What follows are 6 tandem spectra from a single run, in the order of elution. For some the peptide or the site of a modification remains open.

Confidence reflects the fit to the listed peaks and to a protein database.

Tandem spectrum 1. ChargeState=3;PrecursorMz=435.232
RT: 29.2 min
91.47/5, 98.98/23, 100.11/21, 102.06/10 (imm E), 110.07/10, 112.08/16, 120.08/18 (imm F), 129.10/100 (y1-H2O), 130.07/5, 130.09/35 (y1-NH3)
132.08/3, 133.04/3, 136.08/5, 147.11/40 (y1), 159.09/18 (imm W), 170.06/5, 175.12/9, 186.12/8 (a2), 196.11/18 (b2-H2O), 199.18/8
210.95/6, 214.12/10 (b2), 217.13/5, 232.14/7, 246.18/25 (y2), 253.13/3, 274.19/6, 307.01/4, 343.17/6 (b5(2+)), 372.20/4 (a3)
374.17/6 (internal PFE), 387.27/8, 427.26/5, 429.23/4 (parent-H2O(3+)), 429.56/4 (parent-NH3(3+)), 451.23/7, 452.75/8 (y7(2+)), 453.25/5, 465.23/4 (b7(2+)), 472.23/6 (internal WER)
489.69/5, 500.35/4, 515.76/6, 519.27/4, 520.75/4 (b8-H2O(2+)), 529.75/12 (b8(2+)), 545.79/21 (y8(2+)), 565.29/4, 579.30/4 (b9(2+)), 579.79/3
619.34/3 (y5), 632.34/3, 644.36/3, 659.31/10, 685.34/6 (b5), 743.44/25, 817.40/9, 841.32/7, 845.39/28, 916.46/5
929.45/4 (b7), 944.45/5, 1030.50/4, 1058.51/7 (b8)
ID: [Formyl]-GKWERPFEVK (85%)
Monoisotopic mass: 1302.6721 Da
Intensity explained: 57%
Cleavages seen: 6 of 9
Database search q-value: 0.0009
Neutral mass: 1302.674 Da

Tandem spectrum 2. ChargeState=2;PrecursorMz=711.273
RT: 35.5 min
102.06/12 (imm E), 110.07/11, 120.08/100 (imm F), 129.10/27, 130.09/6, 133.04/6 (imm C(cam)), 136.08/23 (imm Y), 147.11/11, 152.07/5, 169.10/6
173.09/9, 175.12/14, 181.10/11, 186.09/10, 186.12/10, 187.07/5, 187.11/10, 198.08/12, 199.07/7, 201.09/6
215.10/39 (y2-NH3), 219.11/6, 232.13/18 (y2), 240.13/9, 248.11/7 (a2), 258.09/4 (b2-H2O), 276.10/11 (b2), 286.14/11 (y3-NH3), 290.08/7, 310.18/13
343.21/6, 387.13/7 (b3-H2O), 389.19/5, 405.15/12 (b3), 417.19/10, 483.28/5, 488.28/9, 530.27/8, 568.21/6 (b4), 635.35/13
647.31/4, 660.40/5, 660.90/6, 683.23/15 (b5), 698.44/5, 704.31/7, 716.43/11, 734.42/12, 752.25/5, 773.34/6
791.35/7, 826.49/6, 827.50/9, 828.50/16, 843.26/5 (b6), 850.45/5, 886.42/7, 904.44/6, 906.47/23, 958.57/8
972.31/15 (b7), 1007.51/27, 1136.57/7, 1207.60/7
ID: [Carbamyl]-MTEYDC[Carbamidomethyl]EFANV (85%)
Monoisotopic mass: 1420.5275 Da
Intensity explained: 40%
Cleavages seen: 7 of 10
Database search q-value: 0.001
Neutral mass: 1420.531 Da

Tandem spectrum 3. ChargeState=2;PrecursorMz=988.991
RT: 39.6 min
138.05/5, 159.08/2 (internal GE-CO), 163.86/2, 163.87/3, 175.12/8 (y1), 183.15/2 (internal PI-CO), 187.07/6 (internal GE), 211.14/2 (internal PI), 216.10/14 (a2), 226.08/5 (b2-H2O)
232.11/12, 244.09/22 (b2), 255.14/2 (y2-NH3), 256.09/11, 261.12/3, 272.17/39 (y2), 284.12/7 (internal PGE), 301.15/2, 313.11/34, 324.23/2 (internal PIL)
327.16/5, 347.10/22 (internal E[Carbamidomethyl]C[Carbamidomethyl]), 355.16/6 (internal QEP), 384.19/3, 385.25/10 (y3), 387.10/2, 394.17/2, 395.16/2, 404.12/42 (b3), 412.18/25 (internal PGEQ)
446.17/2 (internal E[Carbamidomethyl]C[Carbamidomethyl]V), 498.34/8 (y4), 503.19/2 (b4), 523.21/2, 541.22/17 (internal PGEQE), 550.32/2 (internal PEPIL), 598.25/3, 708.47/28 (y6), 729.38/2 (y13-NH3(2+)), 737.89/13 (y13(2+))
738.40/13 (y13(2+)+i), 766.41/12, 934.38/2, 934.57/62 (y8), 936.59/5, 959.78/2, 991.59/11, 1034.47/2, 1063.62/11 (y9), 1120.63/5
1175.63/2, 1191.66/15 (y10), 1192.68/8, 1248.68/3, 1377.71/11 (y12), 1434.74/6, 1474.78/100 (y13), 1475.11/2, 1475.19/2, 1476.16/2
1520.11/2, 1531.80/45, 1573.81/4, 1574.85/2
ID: GE[Carbamidomethyl]C[Carbamidomethyl]VPGEQEPEPILIPR (55%) / GEC[Carbamidomethyl]VPGE[Carbamidomethyl]QEPEPILIPR (15%)
The site of the modification is ambiguous.
Neutral mass: 1975.967 Da

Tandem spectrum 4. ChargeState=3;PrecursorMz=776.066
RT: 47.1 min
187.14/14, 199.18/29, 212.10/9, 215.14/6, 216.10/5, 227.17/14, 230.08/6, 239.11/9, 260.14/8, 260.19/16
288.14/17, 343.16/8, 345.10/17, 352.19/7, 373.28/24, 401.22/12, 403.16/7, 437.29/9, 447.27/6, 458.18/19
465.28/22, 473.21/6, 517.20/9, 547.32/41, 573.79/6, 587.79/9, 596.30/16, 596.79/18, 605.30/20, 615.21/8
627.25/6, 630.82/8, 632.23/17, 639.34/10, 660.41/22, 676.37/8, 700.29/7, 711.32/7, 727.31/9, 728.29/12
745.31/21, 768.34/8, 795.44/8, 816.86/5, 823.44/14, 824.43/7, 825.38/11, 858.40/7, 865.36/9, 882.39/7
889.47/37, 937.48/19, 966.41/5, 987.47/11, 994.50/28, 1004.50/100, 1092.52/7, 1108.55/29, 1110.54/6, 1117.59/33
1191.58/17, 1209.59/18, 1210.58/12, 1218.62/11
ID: unidentified
Neutral mass: 2325.176 Da

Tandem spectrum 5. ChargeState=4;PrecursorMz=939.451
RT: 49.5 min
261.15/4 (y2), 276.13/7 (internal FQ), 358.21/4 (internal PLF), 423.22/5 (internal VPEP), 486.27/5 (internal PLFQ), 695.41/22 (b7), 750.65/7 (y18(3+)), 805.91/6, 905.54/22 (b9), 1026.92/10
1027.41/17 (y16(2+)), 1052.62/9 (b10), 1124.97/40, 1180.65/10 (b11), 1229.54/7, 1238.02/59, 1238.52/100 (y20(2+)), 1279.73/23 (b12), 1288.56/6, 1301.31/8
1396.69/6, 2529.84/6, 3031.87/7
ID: KPTPASIPLFQVPEPVTS[Formyl]C[Carbamidomethyl]EAYEEDRETFM[Oxidation]NK (15%) / KPTPASIPLFQVPEPVTSC[Carbamidomethyl]EAYEEDRET[Formyl]FM[Oxidation]NK (10%) / KPTPASIPLFQVPEPVT[Formyl]SC[Carbamidomethyl]EAYEEDRETFM[Oxidation]NK (10%)
The site of the modification is ambiguous.
Neutral mass: 3753.775 Da

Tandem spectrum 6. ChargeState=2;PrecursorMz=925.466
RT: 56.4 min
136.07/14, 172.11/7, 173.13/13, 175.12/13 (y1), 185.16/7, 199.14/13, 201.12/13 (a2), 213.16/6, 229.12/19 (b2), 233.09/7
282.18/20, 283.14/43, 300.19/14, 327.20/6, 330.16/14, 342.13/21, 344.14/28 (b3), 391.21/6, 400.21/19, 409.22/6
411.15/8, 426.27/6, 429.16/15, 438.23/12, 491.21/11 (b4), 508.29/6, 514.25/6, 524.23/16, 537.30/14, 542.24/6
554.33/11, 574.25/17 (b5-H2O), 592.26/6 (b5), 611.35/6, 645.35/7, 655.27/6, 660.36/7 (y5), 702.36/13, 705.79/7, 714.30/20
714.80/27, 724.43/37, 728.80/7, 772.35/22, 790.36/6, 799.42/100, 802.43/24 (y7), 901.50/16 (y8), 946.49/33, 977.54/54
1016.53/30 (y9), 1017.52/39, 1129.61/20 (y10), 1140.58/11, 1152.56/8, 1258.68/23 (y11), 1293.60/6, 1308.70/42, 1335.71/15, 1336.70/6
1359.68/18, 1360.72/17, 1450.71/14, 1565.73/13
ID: S[Formyl]LDFTELDVAAEKIDR (40%) / [Formyl]-SLDFTELDVAAEKIDR (40%)
The site of the modification is ambiguous.
Neutral mass: 1848.917 Da

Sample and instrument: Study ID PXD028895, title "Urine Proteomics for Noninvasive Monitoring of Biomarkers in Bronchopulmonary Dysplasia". The specimen is from Homo sapiens. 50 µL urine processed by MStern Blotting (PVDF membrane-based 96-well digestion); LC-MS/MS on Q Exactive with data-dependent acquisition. Enzymatic digestion was performed using trypsin. Fragmentation was carried out by HCD, with Q Exactive as the instrument.